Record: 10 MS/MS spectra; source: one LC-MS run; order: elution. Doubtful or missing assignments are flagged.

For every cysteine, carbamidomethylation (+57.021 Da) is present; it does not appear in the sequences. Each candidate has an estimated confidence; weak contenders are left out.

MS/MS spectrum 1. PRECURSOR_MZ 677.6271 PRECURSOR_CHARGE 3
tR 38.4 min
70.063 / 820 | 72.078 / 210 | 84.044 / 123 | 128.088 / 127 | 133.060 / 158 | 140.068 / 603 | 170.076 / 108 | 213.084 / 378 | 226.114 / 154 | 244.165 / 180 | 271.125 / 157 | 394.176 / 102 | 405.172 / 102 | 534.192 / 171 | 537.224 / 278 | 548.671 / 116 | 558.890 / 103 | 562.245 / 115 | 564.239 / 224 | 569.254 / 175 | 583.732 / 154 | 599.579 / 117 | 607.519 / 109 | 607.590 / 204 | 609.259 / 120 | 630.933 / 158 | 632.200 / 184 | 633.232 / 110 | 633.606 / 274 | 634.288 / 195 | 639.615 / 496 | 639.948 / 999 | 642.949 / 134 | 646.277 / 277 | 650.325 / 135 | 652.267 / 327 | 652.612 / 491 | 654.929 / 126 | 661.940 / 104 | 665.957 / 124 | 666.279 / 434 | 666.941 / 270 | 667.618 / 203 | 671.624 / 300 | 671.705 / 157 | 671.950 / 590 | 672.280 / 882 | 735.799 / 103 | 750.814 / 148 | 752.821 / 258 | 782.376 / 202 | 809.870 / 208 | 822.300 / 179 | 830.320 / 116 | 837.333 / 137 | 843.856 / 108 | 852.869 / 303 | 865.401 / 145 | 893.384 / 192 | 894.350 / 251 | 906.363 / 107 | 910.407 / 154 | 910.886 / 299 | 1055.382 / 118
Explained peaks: no ion series assigned
Possible identities: none found
Observed mass: 2029.859 Da

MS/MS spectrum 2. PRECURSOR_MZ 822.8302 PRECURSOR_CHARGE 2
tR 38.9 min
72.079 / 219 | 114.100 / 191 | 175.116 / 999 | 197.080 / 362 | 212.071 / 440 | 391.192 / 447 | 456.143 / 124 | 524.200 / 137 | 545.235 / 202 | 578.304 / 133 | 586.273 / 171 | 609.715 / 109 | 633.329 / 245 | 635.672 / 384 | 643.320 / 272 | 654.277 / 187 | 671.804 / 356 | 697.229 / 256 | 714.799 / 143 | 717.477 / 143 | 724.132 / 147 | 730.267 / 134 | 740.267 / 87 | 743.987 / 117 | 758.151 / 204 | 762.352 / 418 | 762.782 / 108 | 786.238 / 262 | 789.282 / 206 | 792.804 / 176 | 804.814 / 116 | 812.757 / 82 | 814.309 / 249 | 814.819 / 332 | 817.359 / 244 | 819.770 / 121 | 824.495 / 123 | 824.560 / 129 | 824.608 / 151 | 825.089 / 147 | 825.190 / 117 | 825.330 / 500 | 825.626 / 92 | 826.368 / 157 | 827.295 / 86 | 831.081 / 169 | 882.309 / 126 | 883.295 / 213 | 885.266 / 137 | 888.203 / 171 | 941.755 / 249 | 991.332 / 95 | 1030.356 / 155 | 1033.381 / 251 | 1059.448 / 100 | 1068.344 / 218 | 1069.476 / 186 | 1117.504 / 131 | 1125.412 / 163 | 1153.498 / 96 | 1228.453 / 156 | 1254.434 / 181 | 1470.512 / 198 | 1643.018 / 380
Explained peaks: no ion series assigned
Possible identities: no confident match
Observed mass: 1643.646 Da

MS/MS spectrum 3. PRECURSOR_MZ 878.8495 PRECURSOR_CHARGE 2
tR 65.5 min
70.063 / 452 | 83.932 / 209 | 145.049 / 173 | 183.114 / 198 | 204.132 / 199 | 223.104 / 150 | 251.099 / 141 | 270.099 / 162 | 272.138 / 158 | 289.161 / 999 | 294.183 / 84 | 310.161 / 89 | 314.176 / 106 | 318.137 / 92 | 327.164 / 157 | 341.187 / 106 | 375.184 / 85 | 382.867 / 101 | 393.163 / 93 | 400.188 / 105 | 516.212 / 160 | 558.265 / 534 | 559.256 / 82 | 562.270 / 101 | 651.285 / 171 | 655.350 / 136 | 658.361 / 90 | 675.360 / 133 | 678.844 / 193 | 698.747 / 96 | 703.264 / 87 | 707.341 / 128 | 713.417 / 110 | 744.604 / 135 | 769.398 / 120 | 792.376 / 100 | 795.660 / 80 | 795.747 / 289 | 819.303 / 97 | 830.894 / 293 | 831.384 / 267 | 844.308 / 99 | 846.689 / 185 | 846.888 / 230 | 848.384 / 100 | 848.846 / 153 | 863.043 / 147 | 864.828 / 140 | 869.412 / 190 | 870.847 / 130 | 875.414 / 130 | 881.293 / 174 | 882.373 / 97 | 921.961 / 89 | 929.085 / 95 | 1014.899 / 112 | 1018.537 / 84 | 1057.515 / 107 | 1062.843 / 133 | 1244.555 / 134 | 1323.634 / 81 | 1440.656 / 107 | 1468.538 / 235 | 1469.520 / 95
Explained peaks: no ion series assigned
Possible identities: none found
Observed mass: 1755.684 Da

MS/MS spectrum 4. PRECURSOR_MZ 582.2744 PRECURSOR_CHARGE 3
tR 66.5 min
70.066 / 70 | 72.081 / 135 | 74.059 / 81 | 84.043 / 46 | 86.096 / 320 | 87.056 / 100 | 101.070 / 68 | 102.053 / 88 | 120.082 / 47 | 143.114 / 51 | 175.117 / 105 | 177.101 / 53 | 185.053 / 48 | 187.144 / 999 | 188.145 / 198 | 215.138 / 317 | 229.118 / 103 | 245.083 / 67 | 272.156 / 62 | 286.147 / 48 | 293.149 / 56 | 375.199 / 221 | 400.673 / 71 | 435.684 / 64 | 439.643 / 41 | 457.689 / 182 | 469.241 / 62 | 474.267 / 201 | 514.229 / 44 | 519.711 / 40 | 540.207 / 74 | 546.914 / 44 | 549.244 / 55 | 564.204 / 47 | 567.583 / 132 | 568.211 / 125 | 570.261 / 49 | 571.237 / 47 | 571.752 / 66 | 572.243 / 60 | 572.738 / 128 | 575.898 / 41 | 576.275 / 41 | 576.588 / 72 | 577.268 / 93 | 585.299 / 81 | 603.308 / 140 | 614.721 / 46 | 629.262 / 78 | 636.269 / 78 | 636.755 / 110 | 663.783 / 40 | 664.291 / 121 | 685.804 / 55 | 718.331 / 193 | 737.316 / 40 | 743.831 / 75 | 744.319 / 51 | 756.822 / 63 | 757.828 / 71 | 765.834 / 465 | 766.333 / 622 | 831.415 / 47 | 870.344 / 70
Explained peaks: 175.117 y1+ +R; 375.199 y3+ +AE; 474.267 y4+ +V; 603.308 y5+ +E; 718.331 y6+ +D; 831.415 y7+ +I; 663.783 y12++; 737.316 y13++ +F; 765.834 y14++ +G; 215.138 b2+ +TL; 272.156 b3+ +G; 286.147 y2-H2O+; 229.118 y4-NH3++; 585.299 y5-H2O+; 293.149 y5-H2O++; 756.822 y14-H2O++; 74.059 a1+; 187.144 a2+; 576.275 prec-H2O+++; 576.588 prec-NH3+++; 72.081 imm. V; 84.043 imm. E-H2O; 86.096 imm. L/I; 102.053 imm. E; 120.082 imm. F; 188.145 a2+ 13C; 766.333 y14++ 13C
Possible identities:
* TLGFATEGDIDEVAER plus a sodium ion in place of a proton (+21.982 Da), site not determined 0.90
Observed mass: 1743.801 Da

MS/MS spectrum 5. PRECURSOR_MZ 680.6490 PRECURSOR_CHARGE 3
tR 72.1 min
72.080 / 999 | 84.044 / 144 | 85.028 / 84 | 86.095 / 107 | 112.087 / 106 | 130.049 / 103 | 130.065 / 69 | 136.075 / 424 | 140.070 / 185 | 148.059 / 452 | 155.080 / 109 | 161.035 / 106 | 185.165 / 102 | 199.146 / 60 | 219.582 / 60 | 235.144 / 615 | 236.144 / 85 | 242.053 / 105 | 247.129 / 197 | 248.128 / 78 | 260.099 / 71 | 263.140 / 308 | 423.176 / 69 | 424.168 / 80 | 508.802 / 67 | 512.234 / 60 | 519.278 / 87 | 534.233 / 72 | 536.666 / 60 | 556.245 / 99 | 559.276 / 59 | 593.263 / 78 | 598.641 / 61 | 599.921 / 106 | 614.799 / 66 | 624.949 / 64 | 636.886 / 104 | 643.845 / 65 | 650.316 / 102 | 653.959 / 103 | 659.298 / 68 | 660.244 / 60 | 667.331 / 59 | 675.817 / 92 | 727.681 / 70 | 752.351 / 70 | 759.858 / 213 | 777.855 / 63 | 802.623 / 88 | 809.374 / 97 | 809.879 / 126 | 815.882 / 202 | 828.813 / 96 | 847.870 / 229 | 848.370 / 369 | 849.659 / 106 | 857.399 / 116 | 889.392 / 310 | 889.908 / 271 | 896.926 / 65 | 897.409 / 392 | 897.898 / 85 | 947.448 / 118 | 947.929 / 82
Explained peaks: 148.059 y1+ +E; 247.129 y2+ +V; 759.858 y14++; 809.374 y15++ +V; 889.392 y16++ +C; 263.140 b2+ +YV; 423.176 b3+ +C; 847.870 b15++; 897.409 b16++ +V; 130.049 y1-H2O+; 857.399 y16-CH4SO++; 235.144 a2+; 199.146 internal VV; 72.080 imm. V; 84.044 imm. E-H2O; 86.095 imm. L/I; 136.075 imm. Y; 809.879 y15++ 13C; 848.370 b15++ 13C
Possible identities:
* YVCVPHEQLGM[Oxidation]VGAVVVE, carrying a calcium ion in place of two protons (+37.947 Da) at an undetermined site 0.40
Observed mass: 2038.925 Da

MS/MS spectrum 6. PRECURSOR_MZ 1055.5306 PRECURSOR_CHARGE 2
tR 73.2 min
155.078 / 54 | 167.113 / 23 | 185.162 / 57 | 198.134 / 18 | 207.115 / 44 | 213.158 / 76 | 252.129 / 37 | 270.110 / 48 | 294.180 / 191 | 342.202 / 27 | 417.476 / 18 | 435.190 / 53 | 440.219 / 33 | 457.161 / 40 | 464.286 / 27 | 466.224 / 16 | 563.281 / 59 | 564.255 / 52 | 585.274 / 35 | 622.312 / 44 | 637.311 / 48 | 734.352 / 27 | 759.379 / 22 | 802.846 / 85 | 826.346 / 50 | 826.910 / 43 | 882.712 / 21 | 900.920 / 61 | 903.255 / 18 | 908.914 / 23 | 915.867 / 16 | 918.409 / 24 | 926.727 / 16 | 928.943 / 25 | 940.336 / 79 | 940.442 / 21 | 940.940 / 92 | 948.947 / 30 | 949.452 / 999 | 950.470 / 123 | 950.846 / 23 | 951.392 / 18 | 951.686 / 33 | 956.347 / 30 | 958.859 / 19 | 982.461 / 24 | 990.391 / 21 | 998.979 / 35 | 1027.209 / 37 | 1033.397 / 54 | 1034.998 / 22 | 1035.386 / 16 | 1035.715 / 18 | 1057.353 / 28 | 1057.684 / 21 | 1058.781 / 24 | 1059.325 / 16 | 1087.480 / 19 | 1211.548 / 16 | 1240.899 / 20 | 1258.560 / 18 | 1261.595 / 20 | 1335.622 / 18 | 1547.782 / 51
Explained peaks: no ion series assigned
Possible identities: no reliable match
Observed mass: 2109.047 Da

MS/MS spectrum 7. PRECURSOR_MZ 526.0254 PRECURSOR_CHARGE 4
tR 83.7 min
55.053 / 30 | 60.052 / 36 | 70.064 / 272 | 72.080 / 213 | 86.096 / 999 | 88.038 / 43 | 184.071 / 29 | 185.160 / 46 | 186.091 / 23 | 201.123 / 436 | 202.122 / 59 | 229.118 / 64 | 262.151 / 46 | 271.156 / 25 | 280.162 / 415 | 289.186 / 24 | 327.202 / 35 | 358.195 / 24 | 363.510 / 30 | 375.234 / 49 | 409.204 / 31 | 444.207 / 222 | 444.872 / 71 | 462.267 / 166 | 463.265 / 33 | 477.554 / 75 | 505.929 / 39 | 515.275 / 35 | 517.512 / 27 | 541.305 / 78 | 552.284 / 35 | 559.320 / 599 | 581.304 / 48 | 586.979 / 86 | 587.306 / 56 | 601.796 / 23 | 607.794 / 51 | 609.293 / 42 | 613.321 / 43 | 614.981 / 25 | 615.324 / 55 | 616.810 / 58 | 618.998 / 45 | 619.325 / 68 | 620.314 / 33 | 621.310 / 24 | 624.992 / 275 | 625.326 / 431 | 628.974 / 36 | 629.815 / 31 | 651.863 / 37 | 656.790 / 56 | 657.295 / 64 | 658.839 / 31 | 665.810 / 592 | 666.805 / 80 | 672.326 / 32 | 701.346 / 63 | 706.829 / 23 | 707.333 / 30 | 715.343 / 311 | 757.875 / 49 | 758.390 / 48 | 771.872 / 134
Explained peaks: 262.151 y2+ +SR; 375.234 y3+ +L; 462.267 y4+ +S; 559.320 y5+ +P; 280.162 y5++; 515.275 y14+++; 586.979 y16+++ +SQ; 624.992 y17+++ +N; 229.118 b2+ +DL; 665.810 b12++; 715.343 b13++ +V; 771.872 b14++ +L; 541.305 y5-H2O+; 271.156 y5-H2O++; 657.295 b12-NH3++; 706.829 b13-NH3++; 88.038 a1+; 201.123 a2+; 70.064 imm. P; 72.080 imm. V; 86.096 imm. L/I; 625.326 y17+++ 13C; 707.333 b13-NH3++ 13C
Possible identities:
* DLNSQGLRPPVDVLPSLSR, carrying a calcium ion in place of two protons (+37.947 Da) at an undetermined site 0.90
Observed mass: 2100.072 Da

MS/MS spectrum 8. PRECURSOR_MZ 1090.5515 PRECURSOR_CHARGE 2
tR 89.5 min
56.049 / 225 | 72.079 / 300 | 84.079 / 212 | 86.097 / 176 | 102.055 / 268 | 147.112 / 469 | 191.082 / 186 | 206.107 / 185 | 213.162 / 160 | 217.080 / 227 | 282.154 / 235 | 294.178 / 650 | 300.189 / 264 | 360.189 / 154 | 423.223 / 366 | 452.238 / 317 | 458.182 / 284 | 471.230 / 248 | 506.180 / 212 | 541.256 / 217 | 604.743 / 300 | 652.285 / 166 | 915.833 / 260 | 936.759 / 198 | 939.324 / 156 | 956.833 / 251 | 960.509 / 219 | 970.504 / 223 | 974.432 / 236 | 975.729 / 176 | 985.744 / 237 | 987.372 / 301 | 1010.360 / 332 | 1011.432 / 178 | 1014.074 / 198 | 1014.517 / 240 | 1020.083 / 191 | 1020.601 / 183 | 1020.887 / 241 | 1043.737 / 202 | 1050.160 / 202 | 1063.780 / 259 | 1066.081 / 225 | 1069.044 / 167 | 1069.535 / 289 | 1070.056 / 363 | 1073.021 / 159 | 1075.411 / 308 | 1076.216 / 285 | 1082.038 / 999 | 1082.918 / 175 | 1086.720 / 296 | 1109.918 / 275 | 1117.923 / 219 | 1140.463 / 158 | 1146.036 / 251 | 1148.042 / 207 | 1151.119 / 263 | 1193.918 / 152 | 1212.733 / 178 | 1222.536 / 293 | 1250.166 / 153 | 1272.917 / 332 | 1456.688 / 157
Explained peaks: no ion series assigned
Possible identities: unknown
Observed mass: 2179.088 Da

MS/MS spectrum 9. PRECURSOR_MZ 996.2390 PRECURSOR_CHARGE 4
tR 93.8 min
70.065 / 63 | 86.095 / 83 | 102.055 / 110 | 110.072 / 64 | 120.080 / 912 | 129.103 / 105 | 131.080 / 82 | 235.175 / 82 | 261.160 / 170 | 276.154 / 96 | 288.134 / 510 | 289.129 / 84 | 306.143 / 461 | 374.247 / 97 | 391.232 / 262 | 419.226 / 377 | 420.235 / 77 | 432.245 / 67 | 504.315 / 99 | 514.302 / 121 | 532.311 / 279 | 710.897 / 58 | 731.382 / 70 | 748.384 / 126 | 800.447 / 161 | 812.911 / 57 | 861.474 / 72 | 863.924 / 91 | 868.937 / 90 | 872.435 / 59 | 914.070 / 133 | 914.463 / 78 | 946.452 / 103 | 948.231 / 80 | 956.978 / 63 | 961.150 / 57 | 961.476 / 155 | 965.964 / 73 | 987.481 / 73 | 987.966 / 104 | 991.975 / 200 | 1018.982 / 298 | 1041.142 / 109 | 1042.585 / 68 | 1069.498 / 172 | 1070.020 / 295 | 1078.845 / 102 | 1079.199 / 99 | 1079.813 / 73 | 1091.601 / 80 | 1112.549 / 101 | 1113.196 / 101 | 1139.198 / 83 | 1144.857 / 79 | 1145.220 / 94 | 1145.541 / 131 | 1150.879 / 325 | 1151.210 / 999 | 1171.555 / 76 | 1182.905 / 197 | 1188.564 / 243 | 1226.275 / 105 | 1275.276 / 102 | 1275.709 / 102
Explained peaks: 276.154 y2+ +EK; 432.245 y4+ +GV; 800.447 y8+; 1091.601 y10+ +YK; 710.897 y13++ +VET; 961.476 y18++; 1018.982 y19++ +N[Deamidated]; 1069.498 y20++ +T; 1041.142 y29+++; 1078.845 y30+++ +L; 1112.549 y31+++ +T; 1150.879 y32+++ +D; 1188.564 y33+++ +L; 1226.275 y34+++ +L; 1275.276 y35+++ +F; 306.143 b3+ +ASF; 419.226 b4+ +L; 532.311 b5+ +L; 748.384 b7+ +DT; 861.474 b8+ +L; 872.435 b16++; 129.103 y1-H2O+; 288.134 b3-H2O+; 514.302 b5-H2O+; 812.911 b15-H2O++; 131.080 a2+; 391.232 a4+; 504.315 a5+; 991.975 prec-NH3++++; 261.160 internal FL; 70.065 imm. P; 86.095 imm. L/I; 102.055 imm. E; 110.072 imm. H; 120.080 imm. F; 1151.210 y32+++ 13C
Possible identities:
* ASFLLDTLSVVHETETTTN[Deamidated]GEGEEVETYKPGTLGVEK 0.85
Elemental formula: C173H273N41O66
Intensity explained: 73%
Bond coverage: 16 of 36
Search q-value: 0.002
Observed mass: 3980.927 Da

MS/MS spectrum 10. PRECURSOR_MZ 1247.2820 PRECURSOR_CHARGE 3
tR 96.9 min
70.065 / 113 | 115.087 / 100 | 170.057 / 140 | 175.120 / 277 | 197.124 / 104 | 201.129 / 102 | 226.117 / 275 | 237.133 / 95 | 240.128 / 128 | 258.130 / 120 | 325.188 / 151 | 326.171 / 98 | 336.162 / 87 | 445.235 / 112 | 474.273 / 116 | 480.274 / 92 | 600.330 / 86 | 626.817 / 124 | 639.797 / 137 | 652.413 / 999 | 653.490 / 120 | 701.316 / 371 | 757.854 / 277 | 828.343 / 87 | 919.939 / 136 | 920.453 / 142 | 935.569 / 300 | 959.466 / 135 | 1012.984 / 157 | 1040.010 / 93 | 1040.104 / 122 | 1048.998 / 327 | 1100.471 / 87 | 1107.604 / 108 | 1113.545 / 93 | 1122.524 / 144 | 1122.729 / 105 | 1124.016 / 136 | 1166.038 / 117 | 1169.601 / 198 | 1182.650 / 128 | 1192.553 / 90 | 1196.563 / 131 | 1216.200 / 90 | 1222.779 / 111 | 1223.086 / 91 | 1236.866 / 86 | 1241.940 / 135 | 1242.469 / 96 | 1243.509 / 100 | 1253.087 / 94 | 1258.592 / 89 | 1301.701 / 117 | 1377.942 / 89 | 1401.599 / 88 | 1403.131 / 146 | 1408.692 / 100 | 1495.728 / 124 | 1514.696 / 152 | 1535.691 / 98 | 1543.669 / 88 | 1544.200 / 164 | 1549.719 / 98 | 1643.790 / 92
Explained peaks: 175.120 y1+ +R; 652.413 y6+; 935.569 y9+ +PSV; 1107.604 y11+ +GD; 1408.692 y14+ +ADD; 1495.728 y15+ +S; 445.235 b4+; 1401.599 b14+; 701.316 b14++; 1514.696 b15+ +L; 757.854 b15++; 919.939 b18++ +PQV; 1012.984 b19++ +W; 1258.592 b24++; 1040.010 b20-NH3++; 1113.545 b21-NH3++; 1192.553 b23-NH3++; 325.188 internal PQV; 326.171 internal PVE; 70.065 imm. P
Possible identities:
* HAVHPGESM[Oxidation]GGPVELPQVWAFSADDGDPSVPGPILR selected as M+2 0.85
Elemental formula: C166H249N45O52S
Intensity explained: 42%
Bond coverage: 12 of 35
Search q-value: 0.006
Observed mass: 3738.824 Da (M+2 peak)

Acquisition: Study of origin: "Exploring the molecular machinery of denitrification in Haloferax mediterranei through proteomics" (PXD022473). Sample from Haloferax mediterranei ATCC 33500. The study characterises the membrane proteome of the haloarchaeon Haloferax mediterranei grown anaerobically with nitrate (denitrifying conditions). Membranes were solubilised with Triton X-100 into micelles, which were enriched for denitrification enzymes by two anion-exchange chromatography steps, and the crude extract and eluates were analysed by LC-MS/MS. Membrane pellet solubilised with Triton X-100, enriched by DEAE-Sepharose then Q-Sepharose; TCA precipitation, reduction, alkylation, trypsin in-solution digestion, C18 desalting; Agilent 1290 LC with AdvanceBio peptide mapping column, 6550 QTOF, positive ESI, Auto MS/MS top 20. The sample: strain: R-4 (ATCC 33500); material: membrane fraction (detergent micelles); genotype: wild type; treatment: anaerobic with 50 mM nitrate (denitrifying); time: 6 days anaerobic incubation; medium: 20% salt water with 0.5% yeast extract; extract: Triton X-100 solubilised membrane proteins; method: reversed-phase peptide LC, positive ESI QTOF, Auto MS/MS. Digest: trypsin. Precursors were fragmented using CID.